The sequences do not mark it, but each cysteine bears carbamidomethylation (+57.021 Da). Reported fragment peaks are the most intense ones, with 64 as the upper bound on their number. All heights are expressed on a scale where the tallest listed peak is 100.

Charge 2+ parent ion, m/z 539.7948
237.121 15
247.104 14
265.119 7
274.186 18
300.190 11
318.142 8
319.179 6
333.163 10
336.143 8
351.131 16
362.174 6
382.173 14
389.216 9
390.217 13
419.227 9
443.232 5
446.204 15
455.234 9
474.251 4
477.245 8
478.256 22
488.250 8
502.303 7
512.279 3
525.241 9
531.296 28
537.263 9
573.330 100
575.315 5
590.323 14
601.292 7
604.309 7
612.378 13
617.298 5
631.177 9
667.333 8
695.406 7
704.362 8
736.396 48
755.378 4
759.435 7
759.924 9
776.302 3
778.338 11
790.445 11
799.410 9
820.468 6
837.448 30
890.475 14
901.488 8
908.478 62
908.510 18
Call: GIATYALDVR (confidence 99%)
Mods: none
Formula: C48H79N13O15
Theoretical neutral mass: 1077.5819 Da
Mass error: -6.3 ppm
Intensity explained: 46%
Cleavages seen: 7 of 9
Assigned peaks: y2 (274.186); y3 (389.216); y4 (502.303); y5 (573.330); y6 (736.396); y7 (837.448); y7^2+ (419.227); y8 (908.478); y8-18 (890.475); b5-18 (488.250); internal TY-28 (237.121); internal TY (265.119)

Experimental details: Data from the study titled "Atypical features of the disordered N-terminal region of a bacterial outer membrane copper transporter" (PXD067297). Origin (species): Caulobacter vibrioides NA1000. Sample conditions: strain: NA1000; medium: PYE. The proteins underwent trypsin digestion. The mass spectrometer used for acquisition was timsTOF Pro.